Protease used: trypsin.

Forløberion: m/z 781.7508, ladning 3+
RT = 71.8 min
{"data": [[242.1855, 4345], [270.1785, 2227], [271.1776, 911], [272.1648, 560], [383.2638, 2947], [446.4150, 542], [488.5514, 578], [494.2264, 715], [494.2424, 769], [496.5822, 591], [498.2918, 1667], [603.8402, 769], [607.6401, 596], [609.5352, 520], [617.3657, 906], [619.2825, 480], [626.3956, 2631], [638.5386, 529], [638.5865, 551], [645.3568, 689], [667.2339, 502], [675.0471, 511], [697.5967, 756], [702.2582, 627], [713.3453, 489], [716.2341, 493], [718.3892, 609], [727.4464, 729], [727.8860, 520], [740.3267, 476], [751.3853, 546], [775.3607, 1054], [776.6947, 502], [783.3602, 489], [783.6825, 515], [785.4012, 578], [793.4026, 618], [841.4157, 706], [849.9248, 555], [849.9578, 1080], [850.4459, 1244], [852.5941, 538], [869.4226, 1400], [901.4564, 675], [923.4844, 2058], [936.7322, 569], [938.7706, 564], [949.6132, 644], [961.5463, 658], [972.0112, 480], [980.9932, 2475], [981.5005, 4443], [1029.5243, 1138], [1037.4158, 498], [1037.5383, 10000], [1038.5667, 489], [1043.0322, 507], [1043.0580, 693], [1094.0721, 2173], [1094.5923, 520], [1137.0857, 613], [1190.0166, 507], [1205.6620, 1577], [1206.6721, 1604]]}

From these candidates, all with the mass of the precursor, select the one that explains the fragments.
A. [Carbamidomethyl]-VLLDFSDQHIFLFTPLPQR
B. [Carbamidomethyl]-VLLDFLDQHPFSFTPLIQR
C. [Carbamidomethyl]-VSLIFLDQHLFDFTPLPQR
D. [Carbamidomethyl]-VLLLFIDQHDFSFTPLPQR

Answer: B
Matches (b and y ions) = 9 for A, 14 for B, 2 for C and 5 for D.

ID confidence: 85%
Ions assigned: 1037.5383 (y17^2), 981.5005 (y16^2 13C), 242.1855 (a2), 383.2638 (b3), 626.3956 (y5), 980.9932 (y16^2), 270.1785 (b2), 1094.0721 (y18^2), 923.4844 (y15^2), 498.2918 (b4), 1206.6721 (y10 13C), 1205.6620 (y10), 849.9578 (y14^2), 617.3657 (a5), 727.4464 (y6), 645.3568 (b5), 961.5463 (y8), 793.4026 (y13^2)